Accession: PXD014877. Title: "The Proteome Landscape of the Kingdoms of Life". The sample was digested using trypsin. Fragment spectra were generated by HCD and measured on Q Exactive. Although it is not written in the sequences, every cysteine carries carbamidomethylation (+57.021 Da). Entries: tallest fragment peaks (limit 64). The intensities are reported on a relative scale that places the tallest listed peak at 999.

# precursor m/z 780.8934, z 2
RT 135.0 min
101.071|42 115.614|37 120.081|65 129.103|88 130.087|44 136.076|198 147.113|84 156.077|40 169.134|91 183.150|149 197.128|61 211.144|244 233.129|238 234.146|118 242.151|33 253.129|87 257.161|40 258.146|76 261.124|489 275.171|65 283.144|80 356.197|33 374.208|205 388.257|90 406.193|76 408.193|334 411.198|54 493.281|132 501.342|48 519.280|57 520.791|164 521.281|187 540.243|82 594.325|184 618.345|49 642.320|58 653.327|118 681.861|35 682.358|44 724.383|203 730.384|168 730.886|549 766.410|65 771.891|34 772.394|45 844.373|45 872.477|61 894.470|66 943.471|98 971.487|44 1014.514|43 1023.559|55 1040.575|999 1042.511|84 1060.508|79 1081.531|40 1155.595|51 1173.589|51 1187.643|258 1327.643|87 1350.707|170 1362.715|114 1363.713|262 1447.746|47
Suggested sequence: REEGWWVVIGDSK
Probability: 90%
Molecular formula: C71H105N19O21
Precursor error: -0.6 ppm
Share of listed intensity explained: 11%
Bonds covered: 6 of 12
Organism: Gallus gallus
Measured neutral mass: 1559.772 Da
Ions assigned:
- y1-H2O, 129.103
- y1-NH3, 130.087
- y1, 147.113
- y2, 234.146
- y4, 406.193
- y5, 519.280
- y6, 618.345
- p-H2O(2+), 771.891
- p-H2O(2+) iso1, 772.394
- b6, 844.373
- a8, 1014.514
- b8, 1042.511
- b9, 1155.595
- b11, 1327.643
Likely interfering peptide: IPYFPANQEILQK, 2+, precursor 780.92. Ions: b2 211.144, y2 275.171, b3 374.208, y3 388.257, y4 501.342, y9 1040.575, b9 1060.508, b10 1173.589, y10 1187.643, y11 1350.707